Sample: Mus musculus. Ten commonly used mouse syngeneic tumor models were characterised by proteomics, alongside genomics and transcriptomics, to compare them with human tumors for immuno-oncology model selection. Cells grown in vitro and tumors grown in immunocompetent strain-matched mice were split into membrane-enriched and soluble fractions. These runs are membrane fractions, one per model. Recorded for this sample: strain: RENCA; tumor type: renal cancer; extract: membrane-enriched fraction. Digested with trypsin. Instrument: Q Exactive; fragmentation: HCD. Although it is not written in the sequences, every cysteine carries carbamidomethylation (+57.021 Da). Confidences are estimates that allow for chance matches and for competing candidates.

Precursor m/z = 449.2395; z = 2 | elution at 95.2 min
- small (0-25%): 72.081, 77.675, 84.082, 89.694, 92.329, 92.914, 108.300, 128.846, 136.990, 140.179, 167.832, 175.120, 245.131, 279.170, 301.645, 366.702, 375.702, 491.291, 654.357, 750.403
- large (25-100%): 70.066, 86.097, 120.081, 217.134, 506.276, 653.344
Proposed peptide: FPFSLMR
Assignment confidence: 95%
Mass error: +7.3 ppm; Intensity explained: 76%; Cleavages seen: 4 of 6; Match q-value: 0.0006; Source protein: Rhomboid domain-containing protein 2 (Rhbdd2, Q8VEK2); Residues: 218-224
What each peak is:
70.07 immonium P
120.08 immonium F
86.10 immonium L/I
653.34 y5
217.13 a2
506.28 y4
375.70 y6 2+
175.12 y1
366.70 y6-H2O 2+
750.40 y6
245.13 b2